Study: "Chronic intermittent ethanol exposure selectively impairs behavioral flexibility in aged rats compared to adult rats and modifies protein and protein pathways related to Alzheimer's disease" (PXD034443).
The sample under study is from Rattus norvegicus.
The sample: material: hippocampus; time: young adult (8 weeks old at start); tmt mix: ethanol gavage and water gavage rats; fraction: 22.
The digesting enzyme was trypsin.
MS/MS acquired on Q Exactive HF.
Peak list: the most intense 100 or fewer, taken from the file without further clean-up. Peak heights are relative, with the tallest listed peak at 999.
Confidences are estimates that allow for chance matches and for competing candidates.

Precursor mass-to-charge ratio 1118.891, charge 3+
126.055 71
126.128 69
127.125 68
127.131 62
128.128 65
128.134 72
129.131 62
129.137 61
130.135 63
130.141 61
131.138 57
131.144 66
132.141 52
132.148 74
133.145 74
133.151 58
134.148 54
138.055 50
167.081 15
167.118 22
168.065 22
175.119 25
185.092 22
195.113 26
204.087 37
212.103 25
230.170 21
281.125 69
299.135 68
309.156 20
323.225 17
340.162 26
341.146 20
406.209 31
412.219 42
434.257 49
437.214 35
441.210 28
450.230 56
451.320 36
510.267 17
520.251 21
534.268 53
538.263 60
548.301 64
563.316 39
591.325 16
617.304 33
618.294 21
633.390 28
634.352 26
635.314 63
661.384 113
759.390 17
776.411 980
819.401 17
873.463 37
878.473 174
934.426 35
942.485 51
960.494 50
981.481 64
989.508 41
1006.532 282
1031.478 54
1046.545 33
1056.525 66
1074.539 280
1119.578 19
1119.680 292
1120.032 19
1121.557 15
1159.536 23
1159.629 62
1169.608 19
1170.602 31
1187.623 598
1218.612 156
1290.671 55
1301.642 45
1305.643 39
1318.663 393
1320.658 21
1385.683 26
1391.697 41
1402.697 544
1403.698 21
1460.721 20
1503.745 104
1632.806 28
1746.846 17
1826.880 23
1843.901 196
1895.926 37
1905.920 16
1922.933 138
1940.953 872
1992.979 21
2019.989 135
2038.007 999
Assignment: [TMTpro]-ENLDPSNLMPPPNQTPSPDQPFALSTSR, probability 99%
Mods: a TMTpro tag on the N-terminus; Bond coverage: 20 of 27; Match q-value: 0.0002; Species: Rattus norvegicus; Observed mass: 3353.651 Da
Labelled peaks:
175.12,y1
450.23,y4
563.32,y5
634.35,y6
878.47,y8
1006.53,y9
1121.56,y10
1218.61,y11
1305.64,y12
1402.70,y13
1503.75,y14
434.26,b1
548.30,b2
661.38,b3
776.41,b4
873.46,b5
960.49,b6
1074.54,b7
1187.62,b8
1318.66,b9
989.51,y9-NH3
1922.93,y18-NH3
2019.99,y19-NH3
759.39,b4-NH3
942.49,b6-H2O
1056.53,b7-H2O
1169.61,b8-H2O
1170.60,b8-NH3
1301.64,b9-NH3
633.39,a3
1046.55,a7
1159.63,a8
1290.67,a9
167.08,PS-H2O internal
167.12,PP-CO internal
185.09,PS internal
195.11,PP internal
212.10,PN internal
281.13,PSN-H2O internal
299.14,PSN internal
309.16,PPN internal
340.16,PNQ internal
341.15,PDQ internal
406.21,PPPN internal
412.22,PSNL internal
437.21,PPNQ internal
441.21,PNQT internal
534.27,PPPNQ internal
538.26,PPNQT internal
635.31,PPPNQT internal
126.13,reporter
127.13,reporter
127.13,reporter
128.13,reporter
128.13,reporter
129.13,reporter
129.14,reporter
130.14,reporter
130.14,reporter
131.14,reporter
131.14,reporter
132.14,reporter
132.15,reporter
133.15,reporter
133.15,reporter
134.15,reporter
1403.70,y13 iso1